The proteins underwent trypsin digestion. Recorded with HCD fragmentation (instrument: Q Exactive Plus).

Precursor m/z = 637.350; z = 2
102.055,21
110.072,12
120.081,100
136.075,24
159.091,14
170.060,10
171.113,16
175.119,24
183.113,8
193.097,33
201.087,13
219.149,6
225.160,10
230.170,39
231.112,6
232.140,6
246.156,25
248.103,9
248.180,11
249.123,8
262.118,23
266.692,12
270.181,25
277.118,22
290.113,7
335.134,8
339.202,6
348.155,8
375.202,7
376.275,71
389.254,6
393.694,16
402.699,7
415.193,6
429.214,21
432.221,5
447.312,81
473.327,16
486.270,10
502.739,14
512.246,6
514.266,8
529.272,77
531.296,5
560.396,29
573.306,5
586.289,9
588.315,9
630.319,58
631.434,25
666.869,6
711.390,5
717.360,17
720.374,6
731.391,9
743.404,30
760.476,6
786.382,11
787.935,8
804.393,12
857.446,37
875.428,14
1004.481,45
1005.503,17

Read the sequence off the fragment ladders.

Precursor at m/z 637.350 and 2+, hence neutral mass 1272.685 Da.

Here is the y series, read from the C-terminus and starting from water plus a proton (19.018):
y1 175.119: +156.101 = R
y2 246.156: +71.037 = A
y3 375.202: +129.046 = E
y4 432.221: +57.019 = G
y5 529.272: +97.051 = P
y6 630.319: +101.047 = T
y7 743.404: +113.085 = L/I
y8 857.446: +114.042 = N
From: last y ion; to: whole peptide (MH+); difference: 416.25 = a gap that this step does not resolve

Beginning at a proton (1.007), read the b ions from the N-terminus:
b2 171.113: +170.106 = a gap that could be A + V, or G + L/I
b3 270.181: +99.068 = V
b5 531.296: +261.115 = a gap that could be F + N

The complement of y 857.446 lies 147.07 from b 270.181: F

The steps fix [170.106 Da]VFNLTPGEAR, where a mass stands for residues that they leave open. L stands for leucine or isoleucine, which have the same mass.

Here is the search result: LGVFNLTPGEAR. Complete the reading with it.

LG weighs 170.106, for the gap of 170.106.
Peptide mass: 1272.683 Da (calculated).

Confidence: secure
Ions assigned: [(120.081, "immonium F"), (529.272, "y5"), (630.319, "y6"), (857.446, "y8"), (743.404, "y7"), (270.181, "b3"), (246.156, "y2"), (175.119, "y1"), (102.055, "immonium E"), (171.113, "b2"), (514.266, "b5-NH3"), (375.202, "y3"), (512.246, "y5-NH3"), (415.193, "y4-NH3"), (432.221, "y4"), (531.296, "b5")]